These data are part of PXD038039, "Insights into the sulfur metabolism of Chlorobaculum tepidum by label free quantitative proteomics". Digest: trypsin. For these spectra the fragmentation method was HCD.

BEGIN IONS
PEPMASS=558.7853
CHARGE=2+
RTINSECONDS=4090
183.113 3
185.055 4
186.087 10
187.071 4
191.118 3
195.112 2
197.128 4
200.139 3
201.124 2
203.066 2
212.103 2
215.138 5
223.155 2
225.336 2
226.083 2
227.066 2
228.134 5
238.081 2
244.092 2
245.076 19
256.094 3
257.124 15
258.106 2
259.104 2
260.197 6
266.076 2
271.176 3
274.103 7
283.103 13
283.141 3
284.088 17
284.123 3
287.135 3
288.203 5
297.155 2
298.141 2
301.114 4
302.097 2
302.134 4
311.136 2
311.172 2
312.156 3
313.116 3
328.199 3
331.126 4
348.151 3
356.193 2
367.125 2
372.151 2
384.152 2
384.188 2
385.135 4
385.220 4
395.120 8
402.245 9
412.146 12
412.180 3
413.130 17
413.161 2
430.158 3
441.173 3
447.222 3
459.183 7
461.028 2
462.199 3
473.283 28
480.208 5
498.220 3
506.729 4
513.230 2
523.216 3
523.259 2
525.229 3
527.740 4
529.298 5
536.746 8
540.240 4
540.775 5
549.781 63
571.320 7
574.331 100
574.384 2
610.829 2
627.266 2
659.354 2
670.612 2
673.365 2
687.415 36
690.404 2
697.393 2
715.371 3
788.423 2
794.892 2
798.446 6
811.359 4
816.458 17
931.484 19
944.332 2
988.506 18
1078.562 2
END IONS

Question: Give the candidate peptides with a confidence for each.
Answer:
#1 QGDEITANLR (confidence 99%)

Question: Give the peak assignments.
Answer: 288.203: y2; 402.245: y3; 473.283: y4; 574.331: y5; 687.415: y6; 816.458: y7; 931.484: y8; 988.506: y9; 186.087: b2; 301.114: b3; 430.158: b4; 271.176: y2-NH3; 385.220: y3-NH3; 798.446: y7-H2O; 283.103: b3-H2O; 284.088: b3-NH3; 412.146: b4-H2O; 413.130: b4-NH3; 525.229: b5-H2O; 627.266: b6-NH3; 811.359: b8-H2O; 549.781: parent-H2O++; 197.128: internal IT-H2O; 200.139: internal NL-CO; 215.138: internal IT; 227.066: internal DE-H2O; 228.134: internal NL; 245.076: internal DE; 287.135: internal TAN; 302.097: internal GDE

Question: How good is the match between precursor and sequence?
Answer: theoretical_mz=558.7858; error=-0.9 ppm.